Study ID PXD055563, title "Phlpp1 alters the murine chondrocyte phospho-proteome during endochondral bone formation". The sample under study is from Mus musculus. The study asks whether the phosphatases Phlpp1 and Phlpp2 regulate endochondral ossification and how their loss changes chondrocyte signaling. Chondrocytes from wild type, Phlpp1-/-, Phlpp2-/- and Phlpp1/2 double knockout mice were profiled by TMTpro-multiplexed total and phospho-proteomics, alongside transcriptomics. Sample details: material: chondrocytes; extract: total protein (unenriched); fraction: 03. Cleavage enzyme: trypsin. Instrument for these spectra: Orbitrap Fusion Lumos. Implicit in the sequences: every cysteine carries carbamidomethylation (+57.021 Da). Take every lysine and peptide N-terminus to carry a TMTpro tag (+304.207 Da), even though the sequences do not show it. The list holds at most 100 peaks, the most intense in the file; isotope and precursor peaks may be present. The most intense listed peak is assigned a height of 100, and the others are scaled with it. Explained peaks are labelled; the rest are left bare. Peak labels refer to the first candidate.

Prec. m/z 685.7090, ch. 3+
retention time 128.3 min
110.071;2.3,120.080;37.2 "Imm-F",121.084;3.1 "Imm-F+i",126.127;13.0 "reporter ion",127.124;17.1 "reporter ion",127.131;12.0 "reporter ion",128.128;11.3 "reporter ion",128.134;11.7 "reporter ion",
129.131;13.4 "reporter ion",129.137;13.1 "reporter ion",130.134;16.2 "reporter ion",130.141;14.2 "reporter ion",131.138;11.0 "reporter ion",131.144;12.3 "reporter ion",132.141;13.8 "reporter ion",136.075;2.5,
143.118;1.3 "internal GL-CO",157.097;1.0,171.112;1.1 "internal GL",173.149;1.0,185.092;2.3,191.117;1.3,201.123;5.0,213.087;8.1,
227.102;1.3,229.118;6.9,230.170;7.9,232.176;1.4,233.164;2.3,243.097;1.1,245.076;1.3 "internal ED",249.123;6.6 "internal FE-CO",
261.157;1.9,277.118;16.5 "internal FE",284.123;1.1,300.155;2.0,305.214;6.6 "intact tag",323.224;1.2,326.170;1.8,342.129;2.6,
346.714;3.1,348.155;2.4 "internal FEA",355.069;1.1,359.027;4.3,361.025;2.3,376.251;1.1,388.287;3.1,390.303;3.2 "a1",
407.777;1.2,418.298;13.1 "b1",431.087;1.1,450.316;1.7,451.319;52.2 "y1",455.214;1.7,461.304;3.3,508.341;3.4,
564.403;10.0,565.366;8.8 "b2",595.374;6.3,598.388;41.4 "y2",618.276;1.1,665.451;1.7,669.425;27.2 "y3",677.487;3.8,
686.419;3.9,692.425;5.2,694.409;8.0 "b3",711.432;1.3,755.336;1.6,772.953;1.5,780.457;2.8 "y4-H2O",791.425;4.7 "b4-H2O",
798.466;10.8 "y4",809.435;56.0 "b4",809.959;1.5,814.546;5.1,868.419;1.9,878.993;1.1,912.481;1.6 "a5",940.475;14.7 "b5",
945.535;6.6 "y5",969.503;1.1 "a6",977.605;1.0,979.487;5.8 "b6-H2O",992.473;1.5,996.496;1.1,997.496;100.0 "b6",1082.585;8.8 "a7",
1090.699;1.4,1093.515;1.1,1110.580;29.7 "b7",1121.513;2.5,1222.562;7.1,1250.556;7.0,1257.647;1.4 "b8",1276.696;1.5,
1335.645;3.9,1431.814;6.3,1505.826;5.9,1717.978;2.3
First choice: LFEDMGLFEAFK (0.99)
Precursor mass error: +0.4 ppm | Intensity explained: 79% | Protein match: cGMP-inhibited 3',5'-cyclic phosphodiesterase 3A (Pde3a, Q9Z0X4) | Organism: Mus musculus